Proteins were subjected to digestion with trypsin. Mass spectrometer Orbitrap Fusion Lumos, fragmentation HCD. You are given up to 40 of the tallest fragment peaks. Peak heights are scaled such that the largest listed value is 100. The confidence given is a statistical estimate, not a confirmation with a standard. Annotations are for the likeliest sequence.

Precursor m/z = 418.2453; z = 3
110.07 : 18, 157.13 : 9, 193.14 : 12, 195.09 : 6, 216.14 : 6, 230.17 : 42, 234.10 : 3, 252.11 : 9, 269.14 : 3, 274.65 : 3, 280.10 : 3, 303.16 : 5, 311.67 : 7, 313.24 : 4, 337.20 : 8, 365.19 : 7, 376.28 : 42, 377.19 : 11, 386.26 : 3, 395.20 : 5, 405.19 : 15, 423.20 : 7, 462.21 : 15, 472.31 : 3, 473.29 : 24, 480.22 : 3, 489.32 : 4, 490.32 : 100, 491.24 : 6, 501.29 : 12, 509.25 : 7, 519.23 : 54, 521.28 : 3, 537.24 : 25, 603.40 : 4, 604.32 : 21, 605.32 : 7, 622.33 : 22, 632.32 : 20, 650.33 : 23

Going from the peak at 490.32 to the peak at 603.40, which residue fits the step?
The gap amounts to 113.08; the matching residue is leucine or isoleucine (L/I) at residue mass 113.08.

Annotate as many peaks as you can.
y1 at 376.28; y2 at 490.32; y3 at 603.40; b4 at 423.20; b5 at 480.22; b6 at 537.24; b7 at 650.33; y2-H2O at 472.31; y2-NH3 at 473.29; b4-H2O at 405.19; b5-H2O at 462.21; b6-H2O at 519.23; b7-H2O at 632.32; a4 at 395.20; a6 at 509.25; a7 at 622.33; internal HG at 195.09; internal HGG at 252.11; internal HGGL at 365.19; imm. H at 110.07; whole tag at 230.17

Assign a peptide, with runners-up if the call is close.
EGVHGGLINK(tmt)
Probability: 99%
Next best: nothing close

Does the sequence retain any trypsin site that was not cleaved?
No, none.

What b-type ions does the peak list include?
b4, b5, b6 and b7.

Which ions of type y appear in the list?
y1, y2 and y3.